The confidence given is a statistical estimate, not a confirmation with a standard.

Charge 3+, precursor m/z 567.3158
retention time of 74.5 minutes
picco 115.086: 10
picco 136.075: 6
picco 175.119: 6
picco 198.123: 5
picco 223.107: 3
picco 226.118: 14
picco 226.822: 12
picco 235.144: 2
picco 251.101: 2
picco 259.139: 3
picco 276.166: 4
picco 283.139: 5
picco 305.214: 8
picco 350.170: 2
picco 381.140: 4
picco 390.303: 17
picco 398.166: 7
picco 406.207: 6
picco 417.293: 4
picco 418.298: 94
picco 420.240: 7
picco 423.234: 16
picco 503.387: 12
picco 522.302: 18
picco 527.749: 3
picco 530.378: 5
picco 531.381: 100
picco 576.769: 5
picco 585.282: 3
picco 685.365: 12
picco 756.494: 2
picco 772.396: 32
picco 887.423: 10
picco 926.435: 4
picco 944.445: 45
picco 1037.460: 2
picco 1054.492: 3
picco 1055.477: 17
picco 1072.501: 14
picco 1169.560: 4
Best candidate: [TMTpro]-LIPQGDSYVFTR, 99%
Molecular formula: C72[13C]7H123N17[15N]2O22
Theoretical neutral mass: 1698.9266 Da
Precursor error: -0.6 ppm
Share of listed intensity explained: 91%
Protein's organism: Bdellovibrio bacteriovorus
Order taken from the database: none
Peak labels:
136.08: Imm-Y
175.12: y1
198.12: internal-PQ-CO
223.11: internal-SY-CO
226.12: internal-PQ
251.10: internal-SY
259.14: y2-NH3
276.17: y2
283.14: internal-PQG
305.21: cleaved tag
350.17: internal-SYV
390.30: a1
398.17: internal-PQGD
406.21: y3-NH3
418.30: b1
423.23: y3
503.39: a2
522.30: y4
527.75: y9-H2O²⁺
531.38: b2
576.77: y10-NH3²⁺
585.28: y10²⁺
685.37: y5
756.49: b4
772.40: y6
887.42: y7
926.44: y8-H2O
944.45: y8
1054.49: y9-H2O
1055.48: y9-NH3
1072.50: y9
1169.56: y10

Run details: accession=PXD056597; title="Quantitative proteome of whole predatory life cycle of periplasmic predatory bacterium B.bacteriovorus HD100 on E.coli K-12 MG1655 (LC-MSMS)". The analysed material came from Bdellovibrio bacteriovorus HD100. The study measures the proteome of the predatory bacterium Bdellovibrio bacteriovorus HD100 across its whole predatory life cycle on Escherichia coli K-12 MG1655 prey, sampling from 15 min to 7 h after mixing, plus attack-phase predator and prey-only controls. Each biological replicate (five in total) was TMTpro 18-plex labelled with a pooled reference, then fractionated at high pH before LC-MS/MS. Recorded for this sample: strain: HD100 and K-12 MG1655; material: cell pellet; genotype: wild type; medium: Ca/HEPES buffer. Enzymatic digestion was performed using trypsin. The measurements were made on Orbitrap Fusion Lumos.